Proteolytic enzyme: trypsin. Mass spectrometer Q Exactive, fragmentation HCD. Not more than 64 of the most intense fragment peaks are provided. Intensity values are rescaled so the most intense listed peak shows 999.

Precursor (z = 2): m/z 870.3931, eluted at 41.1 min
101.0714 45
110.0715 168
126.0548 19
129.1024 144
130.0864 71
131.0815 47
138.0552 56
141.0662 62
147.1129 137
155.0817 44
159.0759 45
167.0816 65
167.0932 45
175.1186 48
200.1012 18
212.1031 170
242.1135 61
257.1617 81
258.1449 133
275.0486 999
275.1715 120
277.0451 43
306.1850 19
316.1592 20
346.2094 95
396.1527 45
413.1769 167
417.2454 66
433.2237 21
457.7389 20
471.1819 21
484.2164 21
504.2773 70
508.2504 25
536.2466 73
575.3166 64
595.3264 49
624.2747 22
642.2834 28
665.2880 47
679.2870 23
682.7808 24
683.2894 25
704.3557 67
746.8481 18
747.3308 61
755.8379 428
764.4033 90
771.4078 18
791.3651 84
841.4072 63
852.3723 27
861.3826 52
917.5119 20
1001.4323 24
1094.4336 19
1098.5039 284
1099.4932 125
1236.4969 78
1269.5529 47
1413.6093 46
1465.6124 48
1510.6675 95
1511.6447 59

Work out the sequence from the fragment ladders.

The precursor has m/z 870.3931 and charge 2+, which gives a neutral mass of 1738.772 Da.

From a start of water plus a proton (19.018), the y ions read from the C-terminal end:
y1 147.1129: +128.0951 = K
y2 275.1715: +128.0586 = Q
y3 346.2094: +71.0379 = A
y4 417.2454: +71.0360 = A
y5 504.2773: +87.0319 = S
y6 575.3166: +71.0393 = A
y7 704.3557: +129.0391 = E
y8 841.4072: +137.0515 = H
y9 1001.4323: +160.0251 = C(+57.02)
y10 1098.5039: +97.0716 = P
y12 1269.5529: +171.0490 = tentatively G + N, order unknown
y14 1413.6093: +144.0564 = tentatively G + S, order unknown
y15 1510.6675: +97.0582 = P
Between the last y ion and the whole peptide (MH+): 229.11 = tentatively Q + T, order unknown

For the b series, read from the N-terminus and start from a proton (1.007):
b2 159.0759: +158.0686 = tentatively A + S, or G + T, order unknown
b? 642.2834: +483.2075 = a gap, left open
b? 1236.4969: +594.2135 = a gap, left open
b? 1465.6124: +229.1155 = tentatively Q + T, order unknown
Interval from the last b ion to the full peptide (MH+ less H2O): 256.16 = tentatively K + Q, order unknown

Joining the ladders at b 159.0759 and y 1510.6675: 71.04 = A

Result: (158.0686 Da)AP(144.0564 Da)(171.0490 Da)PC[+57.0215]HEASAAQK, incomplete where a mass is shown.

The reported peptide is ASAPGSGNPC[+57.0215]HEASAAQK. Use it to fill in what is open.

158.0686 = AS (calculated 158.069)
144.0564 = GS (calculated 144.053)
171.0490 = GN (calculated 171.064)
Calculated mass 1738.769 Da; observed 1738.772 Da.

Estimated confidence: 0.99
Peak annotations: Q immonium at 101.0714 | H immonium at 110.0715 | y1-H2O at 129.1024 | y1-NH3 at 130.0864 | a2 at 131.0815 | b2-H2O at 141.0662 | y1 at 147.1129 | internal-PG at 155.0817 | b2 at 159.0759 | internal-AQ at 200.1012 | b3-H2O at 212.1031 | internal-PGS at 242.1135 | y2-H2O at 257.1617 | y2-NH3 at 258.1449 | y2 at 275.1715 | y3 at 346.2094 | internal-PGSGN at 413.1769 | y4 at 417.2454 | y5 at 504.2773 | y6 at 575.3166 | b8-H2O at 624.2747 | b8 at 642.2834 | y7 at 704.3557 | y15-NH3(2+) at 747.3308 | y15(2+) at 755.8379 | y16(2+) at 791.3651 | y8 at 841.4072 | p-H2O(2+) at 861.3826 | y9 at 1001.4323 | y10 at 1098.5039 | b13 at 1236.4969 | y12 at 1269.5529 | y14 at 1413.6093 | b16 at 1465.6124 | y15 at 1510.6675